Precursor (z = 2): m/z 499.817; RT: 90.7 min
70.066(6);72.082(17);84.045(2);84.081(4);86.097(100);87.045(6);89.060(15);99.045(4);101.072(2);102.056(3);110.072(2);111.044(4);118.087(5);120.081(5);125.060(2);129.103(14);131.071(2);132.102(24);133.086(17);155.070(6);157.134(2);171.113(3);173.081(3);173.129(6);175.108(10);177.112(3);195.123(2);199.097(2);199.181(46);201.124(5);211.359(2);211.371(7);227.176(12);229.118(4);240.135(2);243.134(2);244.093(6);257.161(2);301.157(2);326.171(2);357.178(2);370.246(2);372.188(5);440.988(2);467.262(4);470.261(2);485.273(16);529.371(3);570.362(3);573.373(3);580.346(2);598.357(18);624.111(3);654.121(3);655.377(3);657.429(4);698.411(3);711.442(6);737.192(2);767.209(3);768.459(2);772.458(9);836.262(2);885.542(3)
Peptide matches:
1) LLENKIGVL (secure)
Modified residues: none
Chemical formula: C46H83N11O13
Backbone bonds with an ion: 7 of 8
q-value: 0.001
From protein: Tryptophan 2,3-dioxygenase (TDO2, P48775)
Taxon: Homo sapiens
Order not fixed by the main ion series: E3-N4
Labelled peaks: immonium V (72.082), immonium E-H2O (84.045), immonium K-NH3 (84.081), immonium L/I (86.097), immonium E (102.056), y1 (132.102), int. IG (171.113), a2 (199.181), b2 (227.176), int. LE (243.134), int. EN (244.093), int. LEN (357.178), int. ENK (372.188), b4 (470.261), int. LENK (485.273), y5 (529.371), a5 (570.362), b5-H2O (580.346), b5 (598.357), b6 (711.442), b7 (768.459), y7 (772.458), y8 (885.542)

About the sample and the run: This one is from Homo sapiens. The sample: strain: HAP1; material: cultured cells; extract: HLA class I immunopeptides (W6/32 immunoprecipitation). No protease step here; the peptides were measured undigested. Tandem mass spectra were obtained on Q Exactive HF by means of HCD fragmentation.